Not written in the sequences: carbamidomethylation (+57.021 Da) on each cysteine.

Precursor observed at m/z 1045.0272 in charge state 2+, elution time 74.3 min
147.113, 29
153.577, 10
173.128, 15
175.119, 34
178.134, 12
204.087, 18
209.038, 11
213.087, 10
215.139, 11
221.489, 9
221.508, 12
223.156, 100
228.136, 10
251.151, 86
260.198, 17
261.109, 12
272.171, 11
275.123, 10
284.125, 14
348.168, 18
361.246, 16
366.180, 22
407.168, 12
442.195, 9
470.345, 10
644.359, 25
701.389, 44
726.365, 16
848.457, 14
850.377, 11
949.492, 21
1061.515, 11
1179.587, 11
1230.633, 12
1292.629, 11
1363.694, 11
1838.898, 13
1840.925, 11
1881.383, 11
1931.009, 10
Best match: HLN[Deamidated]GGFVANSAATFGPGETLK
Probability: 99%
Close rivals: none
PTMs: deamidation on N3
Formula: C93H141N25O30
Matched intensity: 62%
From protein: Rubrerythrin-2 (rbr, Q1Q539)
Organism: Kuenenia stuttgartiensis
Precursor neutral mass: 2088.040 Da
Fragment ions: a2 = 223.16 | b2 = 251.15 | y7 = 701.39 | y1 = 147.11 | y6 = 644.36 | b3 = 366.18 | y9 = 949.49 | b3-H2O = 348.17 | y2 = 260.20 | y3 = 361.25 | b7 = 726.37 | y8 = 848.46 | internal PGE = 284.13 | y19 = 1838.90 | y13 = 1292.63 | y14 = 1363.69 | internal TL = 215.14

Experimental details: The study's record names Candidatus Kuenenia stuttgartensis and Candidatus Brocadia sapporoensis. Conditions of this sample: material: enrichment culture biomass. Enzymatic digestion was performed using trypsin. The peptide ions were fragmented by HCD; the mass spectrometer was Q Exactive.